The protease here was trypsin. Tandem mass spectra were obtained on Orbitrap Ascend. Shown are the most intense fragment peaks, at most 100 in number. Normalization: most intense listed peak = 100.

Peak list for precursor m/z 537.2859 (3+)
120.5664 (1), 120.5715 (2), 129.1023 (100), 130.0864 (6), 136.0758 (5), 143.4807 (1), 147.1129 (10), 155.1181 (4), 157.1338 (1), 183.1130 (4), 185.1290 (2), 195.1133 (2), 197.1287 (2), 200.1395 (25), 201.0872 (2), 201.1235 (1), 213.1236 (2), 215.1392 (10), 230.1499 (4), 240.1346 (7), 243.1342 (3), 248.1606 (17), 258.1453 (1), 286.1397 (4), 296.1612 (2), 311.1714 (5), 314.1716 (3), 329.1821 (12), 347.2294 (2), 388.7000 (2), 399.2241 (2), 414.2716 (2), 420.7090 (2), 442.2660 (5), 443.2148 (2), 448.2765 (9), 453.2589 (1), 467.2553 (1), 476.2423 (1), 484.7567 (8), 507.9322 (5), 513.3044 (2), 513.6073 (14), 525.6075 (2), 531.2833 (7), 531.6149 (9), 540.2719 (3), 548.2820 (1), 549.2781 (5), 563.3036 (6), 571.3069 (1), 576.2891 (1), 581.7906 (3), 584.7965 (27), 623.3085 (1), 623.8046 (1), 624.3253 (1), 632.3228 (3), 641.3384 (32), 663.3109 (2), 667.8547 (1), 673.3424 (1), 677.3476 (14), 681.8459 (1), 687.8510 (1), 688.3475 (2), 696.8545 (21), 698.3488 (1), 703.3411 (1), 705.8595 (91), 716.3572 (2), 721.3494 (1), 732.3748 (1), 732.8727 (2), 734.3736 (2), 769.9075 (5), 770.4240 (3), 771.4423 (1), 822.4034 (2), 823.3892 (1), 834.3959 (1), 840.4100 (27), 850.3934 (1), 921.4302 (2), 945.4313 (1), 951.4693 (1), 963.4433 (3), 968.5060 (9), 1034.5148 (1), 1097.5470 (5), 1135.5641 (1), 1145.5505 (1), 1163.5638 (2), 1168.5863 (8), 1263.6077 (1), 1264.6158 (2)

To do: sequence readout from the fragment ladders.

Precursor record: m/z 537.2859 | charge 3+ | neutral mass 1608.836 Da.

y ladder, starting at 19.018 for water plus a proton, read from the C-terminus:
y1 147.1129: +128.0951 = K
y2 248.1606: +101.0477 = T
y3 347.2294: +99.0688 = V
y4 448.2765: +101.0471 = T
y5 563.3036: +115.0271 = D
y6 677.3476: +114.0440 = N
y7 840.4100: +163.0624 = Y
y8 968.5060: +128.0960 = K
y9 1097.5470: +129.0410 = E
y10 1168.5863: +71.0393 = A
Delta mass, final y ion to intact peptide (MH+): 441.26 = an unassigned stretch

b ladder (N-terminus first), start = proton (1.007):
b2 200.1395: +199.1322 = maybe A + K; order not shown
b3 329.1821: +129.0426 = E
b4 442.2660: +113.0839 = L/I
b5 513.3044: +71.0384 = A

From these steps alone: [199.1322]ELAEKYNDTVTK. L is written for L/I.

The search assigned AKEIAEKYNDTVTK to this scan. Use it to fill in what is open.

AK accounts for the 199.1322 gap (calc. 199.132).
Calculated mass 1608.836 Da; observed 1608.836 Da.

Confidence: 99%
Labelled peaks:
mz,ion
147.1129,y1
248.1606,y2
347.2294,y3
448.2765,y4
563.3036,y5
677.3476,y6
840.4100,y7
420.7090,y7²⁺
968.5060,y8
484.7567,y8²⁺
1097.5470,y9
549.2781,y9²⁺
1168.5863,y10
584.7965,y10²⁺
641.3384,y11²⁺
705.8595,y12²⁺
769.9075,y13²⁺
513.6073,y13³⁺
200.1395,b2
329.1821,b3
442.2660,b4
513.3044,b5
467.2553,b8²⁺
581.7906,b10²⁺
681.8459,b12²⁺
732.3748,b13²⁺
129.1023,y1-H2O
130.0864,y1-NH3
230.1499,y2-H2O
822.4034,y7-H2O
823.3892,y7-NH3
476.2423,y8-NH3²⁺
540.2719,y9-H2O²⁺
576.2891,y10-NH3²⁺
696.8545,y12-H2O²⁺
183.1130,b2-NH3
311.1714,b3-H2O
213.1236,b4-NH3²⁺
1145.5505,b10-NH3
623.3085,b11-H2O²⁺
623.8046,b11-NH3²⁺
673.3424,b12-NH3²⁺
414.2716,a4
531.2833,prec-H2O³⁺
531.6149,prec-NH3³⁺
157.1338,int IA-CO
185.1290,int IA
201.0872,int AE
201.1235,int TV
215.1392,int EI-CO
240.1346,int KE-H2O
243.1342,int EI
258.1453,int KE
296.1612,int EIA-H2O
314.1716,int EIA
443.2148,int EIAE
136.0758,immonium Y
732.8727,b13²⁺ 13C